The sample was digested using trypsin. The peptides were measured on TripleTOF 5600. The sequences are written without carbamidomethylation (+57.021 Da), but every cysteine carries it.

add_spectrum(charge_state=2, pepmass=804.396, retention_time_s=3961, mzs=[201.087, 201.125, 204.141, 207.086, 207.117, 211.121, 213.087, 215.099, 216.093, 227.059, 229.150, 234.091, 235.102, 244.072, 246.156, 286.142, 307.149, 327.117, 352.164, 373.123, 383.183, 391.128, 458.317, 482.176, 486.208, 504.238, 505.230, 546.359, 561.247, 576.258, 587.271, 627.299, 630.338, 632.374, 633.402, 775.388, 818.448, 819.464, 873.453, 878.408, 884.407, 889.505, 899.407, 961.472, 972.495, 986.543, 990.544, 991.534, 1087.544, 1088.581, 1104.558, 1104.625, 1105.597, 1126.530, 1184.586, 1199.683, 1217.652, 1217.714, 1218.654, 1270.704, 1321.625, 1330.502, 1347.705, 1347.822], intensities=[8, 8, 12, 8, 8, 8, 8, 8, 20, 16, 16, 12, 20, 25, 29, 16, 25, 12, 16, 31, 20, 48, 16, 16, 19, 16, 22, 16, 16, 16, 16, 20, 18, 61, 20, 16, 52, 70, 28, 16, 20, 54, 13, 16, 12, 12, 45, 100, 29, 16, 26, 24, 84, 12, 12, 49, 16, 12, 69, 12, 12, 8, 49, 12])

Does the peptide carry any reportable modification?
No modifications to list.

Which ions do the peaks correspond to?
a(2) = 234.091, b(2)-H2O = 244.072, y(2) = 246.156, b(3)-H2O = 373.123, b(3) = 391.128, y(4) = 458.317, b(4)-H2O = 486.208, y(6) = 632.374, y(7) = 818.448, y(8) = 889.505, y(9) = 990.544, y(10)-NH3 = 1087.544, y(10) = 1104.558, y(11) = 1217.652

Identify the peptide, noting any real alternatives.
CTELNTAWSSLVAR
Confidence: 99%

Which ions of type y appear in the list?
y2, y4, y6, y7, y8, y9, y10 and y11.